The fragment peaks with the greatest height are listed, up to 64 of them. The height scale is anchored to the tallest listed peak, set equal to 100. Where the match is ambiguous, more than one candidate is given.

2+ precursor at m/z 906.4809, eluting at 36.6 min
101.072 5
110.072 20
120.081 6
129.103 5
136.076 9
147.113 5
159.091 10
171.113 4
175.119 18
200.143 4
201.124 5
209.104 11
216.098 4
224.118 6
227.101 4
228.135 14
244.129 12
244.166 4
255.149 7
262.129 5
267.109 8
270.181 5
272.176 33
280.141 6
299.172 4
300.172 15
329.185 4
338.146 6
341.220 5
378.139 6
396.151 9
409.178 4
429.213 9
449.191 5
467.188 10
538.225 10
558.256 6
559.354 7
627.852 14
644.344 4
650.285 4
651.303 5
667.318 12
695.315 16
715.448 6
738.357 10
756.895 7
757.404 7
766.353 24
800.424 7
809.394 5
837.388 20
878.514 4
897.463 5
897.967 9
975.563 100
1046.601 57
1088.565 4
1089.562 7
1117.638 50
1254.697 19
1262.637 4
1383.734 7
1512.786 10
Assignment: WIEEHAAPYGVALTVR
Chance of being right: 99%
Modifications: none
Formula: C84H126N22O23
Theoretical neutral mass: 1810.9366 Da
Error: +5.9 ppm
Intensity explained: 80%
Bonds covered: 10 of 15
Termini: one end was not made by the enzyme
Order not fixed by the main ion series: W1-I2, G10-V11, A12-V15
Peak assignments:
101.072 5 ?
110.072 20 immonium H
120.081 6 ?
129.103 5 ?
136.076 9 immonium Y
147.113 5 ?
159.091 10 immonium W
171.113 4 int VA
175.119 18 y(1)
200.143 4 ?
201.124 5 int TV
209.104 11 int HA
216.098 4 ?
224.118 6 ?
227.101 4 ?
228.135 14 int GVA
244.129 12 ?
244.166 4 ?
255.149 7 ?
262.129 5 ?
267.109 8 int EH
270.181 5 ?
272.176 33 a(2)
280.141 6 int HAA
299.172 4 ?
300.172 15 b(2)
329.185 4 ?
338.146 6 int EHA
341.220 5 int GVAL
378.139 6 int EEH-H2O
396.151 9 int EEH
409.178 4 ?
429.213 9 b(3)
449.191 5 ?
467.188 10 int EEHA
538.225 10 ?
558.256 6 b(4)
559.354 7 y(5)
627.852 14 y(12) 2+
644.344 4 ?
650.285 4 ?
651.303 5 ?
667.318 12 a(5)
695.315 16 b(5)
715.448 6 y(7)
738.357 10 a(6)
756.895 7 y(14) 2+
757.404 7 ?
766.353 24 b(6)
800.424 7 ?
809.394 5 a(7)
837.388 20 b(7)
878.514 4 y(8)
897.463 5 precursor-H2O 2+
897.967 9 precursor-NH3 2+
975.563 100 y(9)
1046.601 57 y(10)
1088.565 4 ?
1089.562 7 ?
1117.638 50 y(11)
1254.697 19 y(12)
1262.637 4 ?
1383.734 7 y(13)
1512.786 10 y(14)

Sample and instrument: For digestion, trypsin was used. The instrument used was Q Exactive.